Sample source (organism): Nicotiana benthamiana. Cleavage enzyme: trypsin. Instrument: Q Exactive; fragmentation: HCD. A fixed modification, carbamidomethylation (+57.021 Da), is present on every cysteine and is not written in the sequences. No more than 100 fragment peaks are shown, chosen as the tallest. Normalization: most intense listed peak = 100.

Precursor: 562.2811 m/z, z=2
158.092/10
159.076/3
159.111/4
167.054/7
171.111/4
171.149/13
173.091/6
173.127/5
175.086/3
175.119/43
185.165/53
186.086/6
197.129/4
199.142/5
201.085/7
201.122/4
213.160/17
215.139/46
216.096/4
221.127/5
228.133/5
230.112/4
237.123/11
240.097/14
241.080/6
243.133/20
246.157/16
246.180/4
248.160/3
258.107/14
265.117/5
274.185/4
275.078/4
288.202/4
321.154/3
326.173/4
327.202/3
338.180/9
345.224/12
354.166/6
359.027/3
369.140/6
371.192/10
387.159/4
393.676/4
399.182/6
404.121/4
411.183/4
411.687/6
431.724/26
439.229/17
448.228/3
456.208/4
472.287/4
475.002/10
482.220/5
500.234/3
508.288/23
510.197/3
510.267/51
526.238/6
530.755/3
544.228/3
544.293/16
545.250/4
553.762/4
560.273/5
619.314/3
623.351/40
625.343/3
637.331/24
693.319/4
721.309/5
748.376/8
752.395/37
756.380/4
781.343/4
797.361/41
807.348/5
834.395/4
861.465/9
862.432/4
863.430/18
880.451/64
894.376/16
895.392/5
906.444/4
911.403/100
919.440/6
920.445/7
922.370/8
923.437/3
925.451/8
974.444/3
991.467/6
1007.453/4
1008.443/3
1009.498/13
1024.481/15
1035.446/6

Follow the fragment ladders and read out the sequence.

The precursor at m/z 562.2811, charge 2+, has a neutral mass of 1122.548 Da.

y ions in order from the C-terminus, measured from water plus a proton (19.018):
y1 175.119: +156.101 = R
y2 274.185: +99.066 = V
y3 345.224: +71.039 = A
y4 508.288: +163.064 = Y
y5 637.331: +129.043 = E
y6 797.361: +160.030 = C(+57.02)
y7 911.403: +114.042 = N
y8 1024.481: +113.078 = L/I
From: last y ion; to: whole peptide (MH+); difference: 99.07 = V

b series, N-terminal residue first, counted from a proton (1.007):
b2 213.160: +212.153 = a gap, perhaps L/I + V
b3 327.202: +114.042 = N

The assignment is VLNCEYAVR, and calculation gives its mass as 1122.549 Da. Caveat: nothing in these steps tells L from I.

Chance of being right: 99%
Ions assigned: y1 (175.119), y2 (274.185), y3 (345.224), y4 (508.288), y5 (637.331), y6 (797.361), y6++ (399.182), y7 (911.403), y7++ (456.208), y8 (1024.481), b2 (213.160), b3 (327.202), y1-NH3 (158.092), y5-H2O (619.314), y7-NH3 (894.376), y8-NH3 (1007.453), a2 (185.165), internal NCE (404.121)
Probable second peptide in the scan: LEQEIATYR, charge 2, m/z 561.79; its peaks: b2 (243.133), y2 (338.180), b3 (371.192), y3 (439.229), b4 (500.234), y4 (510.267), y5 (623.351), y6 (752.395), y7 (880.451), y8 (1009.498)